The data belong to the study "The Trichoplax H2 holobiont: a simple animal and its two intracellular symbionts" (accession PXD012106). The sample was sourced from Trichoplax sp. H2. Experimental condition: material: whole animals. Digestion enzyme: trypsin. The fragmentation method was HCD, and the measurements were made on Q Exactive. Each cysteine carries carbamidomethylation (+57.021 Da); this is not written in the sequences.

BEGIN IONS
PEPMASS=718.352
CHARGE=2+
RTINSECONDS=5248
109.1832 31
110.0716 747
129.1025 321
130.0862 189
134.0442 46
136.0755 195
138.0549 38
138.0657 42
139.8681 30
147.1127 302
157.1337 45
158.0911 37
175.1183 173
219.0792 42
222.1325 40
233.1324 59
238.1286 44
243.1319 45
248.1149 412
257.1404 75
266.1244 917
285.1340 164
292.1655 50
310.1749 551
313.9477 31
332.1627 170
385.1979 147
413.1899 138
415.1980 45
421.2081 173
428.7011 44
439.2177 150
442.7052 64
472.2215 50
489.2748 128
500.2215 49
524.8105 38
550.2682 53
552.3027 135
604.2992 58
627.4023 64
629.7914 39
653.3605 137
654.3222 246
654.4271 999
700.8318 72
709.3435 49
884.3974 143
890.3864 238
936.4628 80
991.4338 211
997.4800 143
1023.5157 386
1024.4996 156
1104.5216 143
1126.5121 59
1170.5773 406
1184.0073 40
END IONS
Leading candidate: GAHFSGNNVIEYK
Posterior probability: 99%
PTMs: none; Calculated mass: 1434.6892 Da; Intensity explained: 66%; Protein: Uncharacterized protein (TRIADDRAFT_60571, B3S8K5); Residues: 782-794; Order not shown by the fragments: G1-A2, G6-V9
Ion assignments:
mz,ion
110.07,imm(H)
129.10,y1-H2O
130.09,y1-NH3
136.08,imm(Y)
147.11,y1
238.13,a3
243.13,internal IE
248.11,b3-H2O
257.14,internal HF-CO
266.12,b3
285.13,internal HF
292.17,y2-H2O
310.17,y2
385.20,a4
413.19,b4
421.21,y3-H2O
439.22,y3
442.71,b9²⁺
500.22,b5
552.30,y4
654.32,y11²⁺
709.34,parent-H2O²⁺
884.40,b9
936.46,y8
997.48,b10
1023.52,y9
1126.51,b11
1170.58,y10